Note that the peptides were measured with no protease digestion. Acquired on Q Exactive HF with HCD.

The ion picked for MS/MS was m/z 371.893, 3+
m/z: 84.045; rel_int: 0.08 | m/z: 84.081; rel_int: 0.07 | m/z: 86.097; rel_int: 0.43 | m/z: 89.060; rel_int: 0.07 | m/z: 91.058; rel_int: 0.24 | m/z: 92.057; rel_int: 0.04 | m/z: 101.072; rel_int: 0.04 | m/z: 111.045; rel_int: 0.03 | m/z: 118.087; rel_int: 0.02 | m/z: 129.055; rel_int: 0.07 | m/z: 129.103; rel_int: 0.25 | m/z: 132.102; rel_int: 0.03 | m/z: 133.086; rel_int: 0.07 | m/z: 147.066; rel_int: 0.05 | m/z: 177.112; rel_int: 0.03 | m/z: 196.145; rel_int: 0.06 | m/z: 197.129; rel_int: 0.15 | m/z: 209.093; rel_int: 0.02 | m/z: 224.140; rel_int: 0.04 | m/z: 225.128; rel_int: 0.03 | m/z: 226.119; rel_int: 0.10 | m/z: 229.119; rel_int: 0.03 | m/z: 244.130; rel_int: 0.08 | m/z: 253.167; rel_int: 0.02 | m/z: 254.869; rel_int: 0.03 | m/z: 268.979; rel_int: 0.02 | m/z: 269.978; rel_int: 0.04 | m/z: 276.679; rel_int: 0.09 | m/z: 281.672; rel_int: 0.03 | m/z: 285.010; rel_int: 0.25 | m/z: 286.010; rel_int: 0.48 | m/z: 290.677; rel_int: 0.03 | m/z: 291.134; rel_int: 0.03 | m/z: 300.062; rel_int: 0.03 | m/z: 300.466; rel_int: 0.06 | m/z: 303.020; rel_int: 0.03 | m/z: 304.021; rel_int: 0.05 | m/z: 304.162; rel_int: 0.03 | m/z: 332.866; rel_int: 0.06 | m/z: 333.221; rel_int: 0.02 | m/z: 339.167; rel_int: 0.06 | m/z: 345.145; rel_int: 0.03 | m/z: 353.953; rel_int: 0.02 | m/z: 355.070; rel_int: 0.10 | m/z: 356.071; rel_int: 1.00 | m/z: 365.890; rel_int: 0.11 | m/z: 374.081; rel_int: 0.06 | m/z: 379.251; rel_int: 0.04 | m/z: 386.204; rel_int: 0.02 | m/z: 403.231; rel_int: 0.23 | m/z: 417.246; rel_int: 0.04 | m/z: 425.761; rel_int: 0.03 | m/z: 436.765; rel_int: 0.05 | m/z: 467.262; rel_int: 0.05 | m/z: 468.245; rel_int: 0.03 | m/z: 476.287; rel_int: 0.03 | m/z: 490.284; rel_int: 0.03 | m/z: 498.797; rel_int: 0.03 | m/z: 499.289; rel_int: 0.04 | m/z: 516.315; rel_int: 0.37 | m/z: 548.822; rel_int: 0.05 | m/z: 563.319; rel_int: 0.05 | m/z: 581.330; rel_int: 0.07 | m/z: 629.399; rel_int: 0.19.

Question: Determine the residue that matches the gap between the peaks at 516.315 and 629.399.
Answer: Measured gap 113.084 versus residue mass 113.084: a match to leucine or isoleucine (L/I).

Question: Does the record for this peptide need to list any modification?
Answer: Nope.

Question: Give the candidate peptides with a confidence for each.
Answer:
#1 QLDKLIREV (99%)

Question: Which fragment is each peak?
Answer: 86.10: immonium L/I, 516.32: y4, 403.23: y3, 629.40: y5, 365.89: precursor-H2O 3+, 84.05: immonium E-H2O, 581.33: b5-NH3, 84.08: immonium K-NH3, 339.17: b3-H2O, 436.77: y7 2+, 467.26: b4-H2O, 379.25: y6 2+, 224.14: b2-H2O, 101.07: a1, 499.29: y4-NH3, 290.68: b5-H2O 2+, 498.80: b8 2+, 490.28: b8-NH3 2+, 229.12: y2-H2O, 468.25: b4-NH3, 425.76: b7-NH3 2+, 386.20: y3-NH3, 118.09: y1

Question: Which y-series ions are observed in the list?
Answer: y1, y3, y4, y5, y6 and y7.

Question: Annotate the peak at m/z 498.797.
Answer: Assignment for m/z 498.797: b8 2+, i.e. the first 8 residues (QLDKLIRE), charge 2+.

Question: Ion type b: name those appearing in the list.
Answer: b8.